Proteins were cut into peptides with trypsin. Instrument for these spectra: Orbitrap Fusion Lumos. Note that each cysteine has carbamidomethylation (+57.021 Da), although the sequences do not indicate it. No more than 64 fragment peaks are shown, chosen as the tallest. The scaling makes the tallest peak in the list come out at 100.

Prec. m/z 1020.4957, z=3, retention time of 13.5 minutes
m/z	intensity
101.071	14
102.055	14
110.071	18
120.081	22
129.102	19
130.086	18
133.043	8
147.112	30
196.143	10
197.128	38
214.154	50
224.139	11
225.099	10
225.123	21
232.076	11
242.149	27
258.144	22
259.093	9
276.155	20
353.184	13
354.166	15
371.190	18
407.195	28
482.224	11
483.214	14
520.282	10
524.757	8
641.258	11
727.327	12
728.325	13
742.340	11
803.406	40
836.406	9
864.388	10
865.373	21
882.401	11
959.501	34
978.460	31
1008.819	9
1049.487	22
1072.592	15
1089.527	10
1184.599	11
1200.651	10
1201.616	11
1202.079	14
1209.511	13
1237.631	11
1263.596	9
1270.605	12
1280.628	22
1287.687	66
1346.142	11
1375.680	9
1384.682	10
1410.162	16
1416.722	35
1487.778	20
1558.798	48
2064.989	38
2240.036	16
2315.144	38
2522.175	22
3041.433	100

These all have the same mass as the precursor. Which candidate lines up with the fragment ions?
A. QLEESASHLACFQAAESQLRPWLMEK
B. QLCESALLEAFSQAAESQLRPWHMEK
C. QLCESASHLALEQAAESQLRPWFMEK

Best fit: A

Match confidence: 0.99
Identified fragments: 101.071 is a1; 102.055 is imm. E; 110.071 is imm. H; 120.081 is imm. F; 129.102 is y1-H2O; 130.086 is y1-NH3; 133.043 is imm. C(cam); 147.112 is y1; 214.154 is a2; 224.139 is b2-H2O; 225.099 is int SH; 225.123 is b2-NH3; 232.076 is int AC; 242.149 is b2; 258.144 is y2-H2O; 259.093 is int EE; 276.155 is y2; 353.184 is b3-H2O; 354.166 is b3-NH3; 371.190 is b3; 407.195 is y3; 482.224 is b4-H2O; 483.214 is b4-NH3; 520.282 is y4; 524.757 is b10-H2O 2+; 727.327 is b7-H2O; 742.340 is b13-H2O 2+; 803.406 is y6; 864.388 is b8-H2O; 865.373 is b8-NH3; 882.401 is b8; 959.501 is y7; 978.460 is b9-NH3; 1049.487 is b10-NH3; 1072.592 is y8; 1089.527 is y18 2+; 1200.651 is y9; 1209.511 is b11-NH3; 1270.605 is b22 2+; 1280.628 is y22 2+; 1287.687 is y10; 1416.722 is y11; 1487.778 is y12; 1558.798 is y13; 2064.989 is y17; 2240.036 is b20-NH3; 2315.144 is y19; 2522.175 is b22-H2O